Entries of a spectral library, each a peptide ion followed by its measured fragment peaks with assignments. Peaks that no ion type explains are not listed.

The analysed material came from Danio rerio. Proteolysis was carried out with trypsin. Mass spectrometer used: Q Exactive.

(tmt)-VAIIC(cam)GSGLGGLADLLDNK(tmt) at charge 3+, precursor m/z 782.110
230.170 [1000] tag ion
605.347 [956] y3+
513.361 [948] b3+
376.276 [909] y1+
626.445 [766] b4+
490.319 [668] y2+
400.276 [640] b2+
987.549 [621] b8+
718.428 [595] y4+
329.240 [274] b1+
Posterior probability: 0.99